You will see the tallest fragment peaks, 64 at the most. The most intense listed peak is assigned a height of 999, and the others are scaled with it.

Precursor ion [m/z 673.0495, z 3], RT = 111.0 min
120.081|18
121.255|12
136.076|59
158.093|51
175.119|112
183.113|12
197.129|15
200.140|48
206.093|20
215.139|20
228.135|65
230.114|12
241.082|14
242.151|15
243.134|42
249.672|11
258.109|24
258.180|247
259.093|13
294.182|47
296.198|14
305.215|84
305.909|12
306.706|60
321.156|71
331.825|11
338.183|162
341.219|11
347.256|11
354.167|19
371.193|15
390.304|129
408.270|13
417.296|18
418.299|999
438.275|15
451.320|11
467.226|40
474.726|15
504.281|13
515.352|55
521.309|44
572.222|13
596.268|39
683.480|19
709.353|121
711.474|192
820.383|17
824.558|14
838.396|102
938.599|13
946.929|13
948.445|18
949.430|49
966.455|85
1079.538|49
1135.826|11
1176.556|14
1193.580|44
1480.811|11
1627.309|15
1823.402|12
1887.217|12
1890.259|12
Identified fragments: y1 175.119, y2 338.183, y3 467.226, y4 596.268, y5 709.353, y6 838.396, y7 966.455, y8 1079.538, y9 1193.580, b1 418.299, b2 515.352, b4 711.474, b5 824.558, b6 938.599, y1-NH3 158.093, y2-NH3 321.156, y6-H2O 820.383, y7-H2O 948.445, y7-NH3 949.430, y7-H2O++ 474.726, y9-NH3 1176.556, a1 390.304, a4 683.480, int PV 197.129, int LN-CO 200.140, int EL-CO 215.139, int LN 228.135, int QE-CO 230.114, int EE-H2O 241.082, int LQ 242.151, int EL 243.134, int QE 258.109, int EE 259.093, int PPV 294.182, int LNL 341.219, int LQE 371.193, int PPVLN 521.309, imm Y 136.076, cleaved tag 305.215
Top candidate: (tmtpro)-LPPVLNLQELEEYR (confidence 99%)
Mods: a TMTpro tag on the N-terminus | Monoisotopic mass: 2016.1216 Da | Precursor error: +2.5 ppm | Explained intensity: 83% | Order taken from the database: P3-V4

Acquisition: The sample derives from Rattus norvegicus. The sample: material: whole brain. Digestion: trypsin. Precursors were fragmented using HCD; instrument: Orbitrap Fusion.